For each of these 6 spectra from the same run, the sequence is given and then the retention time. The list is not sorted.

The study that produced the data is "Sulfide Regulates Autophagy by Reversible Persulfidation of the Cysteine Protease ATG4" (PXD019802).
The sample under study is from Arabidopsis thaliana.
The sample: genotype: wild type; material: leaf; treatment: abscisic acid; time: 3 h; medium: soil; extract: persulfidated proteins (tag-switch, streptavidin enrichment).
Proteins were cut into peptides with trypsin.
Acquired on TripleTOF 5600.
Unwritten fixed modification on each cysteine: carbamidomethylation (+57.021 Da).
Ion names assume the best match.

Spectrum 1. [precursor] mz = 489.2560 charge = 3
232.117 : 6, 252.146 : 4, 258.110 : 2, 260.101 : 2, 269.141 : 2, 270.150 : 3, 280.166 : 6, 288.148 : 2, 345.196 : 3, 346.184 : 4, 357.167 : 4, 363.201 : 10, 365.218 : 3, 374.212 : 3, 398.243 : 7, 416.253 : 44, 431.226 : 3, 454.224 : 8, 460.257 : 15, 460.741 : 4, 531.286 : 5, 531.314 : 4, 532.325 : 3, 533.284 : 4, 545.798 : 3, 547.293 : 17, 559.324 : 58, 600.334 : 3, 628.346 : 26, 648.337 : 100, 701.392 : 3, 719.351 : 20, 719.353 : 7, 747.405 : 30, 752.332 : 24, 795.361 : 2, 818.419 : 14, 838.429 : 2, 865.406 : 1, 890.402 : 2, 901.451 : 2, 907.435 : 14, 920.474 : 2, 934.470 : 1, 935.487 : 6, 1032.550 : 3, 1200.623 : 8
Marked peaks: 648.337 [y6], 559.324 [b5], 416.253 [y4], 747.405 [y7], 547.293 [y5], 460.257 [b4], 907.435 [y8], 818.419 [b7], 363.201 [b3], 454.224 [y8^2], 398.243 [y4-H2O], 719.353 [b6], 280.166 [b5^2], 431.226 [int YAPV], 345.196 [b3-H2O], 374.212 [y7^2], 901.451 [b8-H2O], 890.402 [y8-NH3]
Call: KYAPVCVTMPTAK (99%)
Recorded at 61.2 min

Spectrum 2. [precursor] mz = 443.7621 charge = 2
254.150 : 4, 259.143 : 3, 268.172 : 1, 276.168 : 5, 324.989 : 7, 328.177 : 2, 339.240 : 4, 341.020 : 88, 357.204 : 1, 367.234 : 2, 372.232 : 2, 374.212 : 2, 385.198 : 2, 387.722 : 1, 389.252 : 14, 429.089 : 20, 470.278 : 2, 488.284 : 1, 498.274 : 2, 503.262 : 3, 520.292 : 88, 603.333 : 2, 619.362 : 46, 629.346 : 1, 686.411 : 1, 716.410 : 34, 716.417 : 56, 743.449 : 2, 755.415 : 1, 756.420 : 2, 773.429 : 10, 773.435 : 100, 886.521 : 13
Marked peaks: 773.435 [y7], 520.292 [y4], 619.362 [y5], 716.410 [y6], 389.252 [y3], 886.521 [precursor], 276.168 [y2], 254.150 [int GPV], 339.240 [a4], 259.143 [y2-NH3], 503.262 [y4-NH3], 367.234 [b4], 498.274 [b5], 470.278 [a5]
Call: IGPVMITR (99%)
Recorded at 62.8 min

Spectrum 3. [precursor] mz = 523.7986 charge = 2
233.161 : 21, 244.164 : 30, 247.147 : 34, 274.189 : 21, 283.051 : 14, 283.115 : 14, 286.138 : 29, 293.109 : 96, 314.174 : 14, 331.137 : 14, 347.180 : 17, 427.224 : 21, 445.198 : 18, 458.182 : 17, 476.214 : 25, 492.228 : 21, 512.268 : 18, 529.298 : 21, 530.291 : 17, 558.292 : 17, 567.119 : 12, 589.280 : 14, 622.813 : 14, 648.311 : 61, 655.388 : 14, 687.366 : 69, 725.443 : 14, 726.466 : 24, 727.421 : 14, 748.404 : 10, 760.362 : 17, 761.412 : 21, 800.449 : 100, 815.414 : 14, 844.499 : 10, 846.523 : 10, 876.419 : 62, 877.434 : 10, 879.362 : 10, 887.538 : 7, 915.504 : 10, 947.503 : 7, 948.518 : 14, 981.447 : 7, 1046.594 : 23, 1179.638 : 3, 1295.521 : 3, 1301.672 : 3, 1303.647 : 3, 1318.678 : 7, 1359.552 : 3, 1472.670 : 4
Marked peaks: 800.449 [y7], 687.366 [y6], 247.147 [b2], 244.164 [y2], 558.292 [b5-H2O], 947.503 [y8]
Call: VFITDNLPK (98%)
Recorded at 73.7 min

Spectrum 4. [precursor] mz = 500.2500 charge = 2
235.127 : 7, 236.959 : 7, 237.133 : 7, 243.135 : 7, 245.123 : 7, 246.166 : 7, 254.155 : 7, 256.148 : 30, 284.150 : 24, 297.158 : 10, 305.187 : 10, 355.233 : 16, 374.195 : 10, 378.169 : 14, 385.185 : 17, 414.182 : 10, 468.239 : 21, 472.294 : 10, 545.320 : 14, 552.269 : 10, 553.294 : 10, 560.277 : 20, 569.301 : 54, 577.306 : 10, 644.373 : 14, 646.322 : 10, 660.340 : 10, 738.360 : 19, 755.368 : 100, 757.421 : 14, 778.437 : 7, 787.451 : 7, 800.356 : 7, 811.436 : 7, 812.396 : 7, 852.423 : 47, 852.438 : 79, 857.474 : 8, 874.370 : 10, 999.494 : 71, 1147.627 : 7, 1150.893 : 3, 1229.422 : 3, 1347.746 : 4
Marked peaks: 755.368 [y6], 999.494 [precursor], 569.301 [y5], 852.423 [y7], 468.239 [y4], 738.360 [y6-NH3], 385.185 [int PWT], 305.187 [y3], 552.269 [y5-NH3]
Call: FPWTYSAK (99%)
Recorded at 75.7 min

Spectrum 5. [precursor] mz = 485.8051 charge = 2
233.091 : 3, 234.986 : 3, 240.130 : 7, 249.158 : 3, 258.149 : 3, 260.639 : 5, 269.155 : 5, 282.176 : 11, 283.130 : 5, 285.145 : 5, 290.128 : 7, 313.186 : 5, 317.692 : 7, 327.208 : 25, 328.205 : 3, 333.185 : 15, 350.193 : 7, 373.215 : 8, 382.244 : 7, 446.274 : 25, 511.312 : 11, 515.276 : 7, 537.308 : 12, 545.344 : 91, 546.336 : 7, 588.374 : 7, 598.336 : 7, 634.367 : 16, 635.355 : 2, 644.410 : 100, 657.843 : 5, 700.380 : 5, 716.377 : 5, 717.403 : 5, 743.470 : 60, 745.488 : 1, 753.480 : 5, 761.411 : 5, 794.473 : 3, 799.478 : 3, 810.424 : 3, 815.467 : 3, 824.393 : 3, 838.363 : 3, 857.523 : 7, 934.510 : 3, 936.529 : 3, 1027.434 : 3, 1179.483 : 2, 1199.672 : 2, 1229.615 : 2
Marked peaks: 644.410 [y6], 545.344 [y5], 743.470 [y7], 327.208 [b3], 446.274 [y4], 333.185 [y3], 857.523 [y8], 313.186 [int NVV]
Call: LNVVVISAR (99%)
Recorded at 69.2 min

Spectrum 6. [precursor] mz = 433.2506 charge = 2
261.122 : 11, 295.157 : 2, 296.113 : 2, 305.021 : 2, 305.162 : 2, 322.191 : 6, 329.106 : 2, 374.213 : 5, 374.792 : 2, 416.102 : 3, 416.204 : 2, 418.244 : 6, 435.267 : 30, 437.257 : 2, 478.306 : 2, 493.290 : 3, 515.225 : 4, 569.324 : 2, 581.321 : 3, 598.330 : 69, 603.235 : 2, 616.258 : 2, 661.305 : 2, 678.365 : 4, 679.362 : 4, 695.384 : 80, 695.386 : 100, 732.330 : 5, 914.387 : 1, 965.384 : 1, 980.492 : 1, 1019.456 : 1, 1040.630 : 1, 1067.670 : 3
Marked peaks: 695.386 [y5], 598.330 [y4], 435.267 [y3], 261.122 [int PY], 322.191 [y2], 418.244 [y3-NH3], 678.365 [y5-NH3], 305.162 [y2-NH3]
Call: GLPYLFR (99%)
Recorded at 88.0 min